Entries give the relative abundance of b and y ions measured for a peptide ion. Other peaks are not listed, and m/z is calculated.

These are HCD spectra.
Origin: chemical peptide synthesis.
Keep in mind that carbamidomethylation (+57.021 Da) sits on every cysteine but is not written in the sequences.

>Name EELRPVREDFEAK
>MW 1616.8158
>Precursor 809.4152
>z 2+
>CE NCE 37
147.113, 19 (y(1))
218.150, 34 (y(2))
259.092, 25 (b(2))
494.261, 18 (y(4))
505.275, 9 (b(8)^2)
528.278, 12 (b(4))
562.788, 100 (b(9)^2)
680.373, 76 (y(11)^2)
700.844, 37 (b(11)^2)
736.362, 33 (b(12)^2)
744.894, 13 (y(12)^2)
1090.553, 47 (y(9))

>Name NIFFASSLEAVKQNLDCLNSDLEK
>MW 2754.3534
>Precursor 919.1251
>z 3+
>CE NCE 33
147.113, 14 (y(1))
228.134, 100 (b(2))
276.155, 14 (y(2))
375.203, 57 (b(3))
389.239, 23 (y(3))
504.266, 9 (y(4))
522.271, 8 (b(4))
591.298, 21 (y(5))
705.341, 21 (y(6))
788.885, 14 (y(13)^2)
818.425, 9 (y(7))
838.420, 10 (y(14)^2)
873.938, 12 (y(15)^2)
978.456, 30 (y(8))
995.002, 13 (y(17)^2)
1082.034, 31 (y(19)^2)
1083.038, 18 (b(19)^2)
1093.483, 29 (y(9))
1117.552, 26 (y(20)^2)
1191.086, 31 (y(21)^2)
1206.567, 11 (y(10))
1264.620, 46 (y(22)^2)
1320.610, 24 (y(11))
1448.669, 17 (y(12))
1576.764, 24 (y(13))
1675.832, 8 (y(14))

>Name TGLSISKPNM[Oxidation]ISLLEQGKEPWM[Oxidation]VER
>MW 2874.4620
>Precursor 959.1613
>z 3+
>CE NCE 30
159.076, 17 (b(2))
175.119, 39 (y(1))
272.160, 33 (b(3))
304.162, 13 (y(2))
359.193, 54 (b(4))
403.230, 7 (y(3))
472.277, 12 (b(5))
523.271, 23 (b(10)^2)
545.771, 7 (y(8)^2)
559.309, 11 (b(6))
574.282, 19 (y(9)^2)
623.329, 21 (b(12)^2)
638.311, 20 (y(10)^2)
687.404, 19 (b(7))
702.832, 8 (y(11)^2)
833.397, 100 (y(6))
859.433, 13 (y(14)^2)
957.522, 9 (b(18)^2)
962.440, 45 (y(7))
1022.043, 18 (b(19)^2)
1045.535, 10 (b(10))
1090.535, 18 (y(8))
1095.040, 57 (y(18)^2)
1147.556, 41 (y(9))
1163.609, 13 (b(21)^2)
1202.604, 31 (y(20)^2)
1275.615, 19 (y(10))
1404.658, 25 (y(11))
1717.858, 10 (y(14))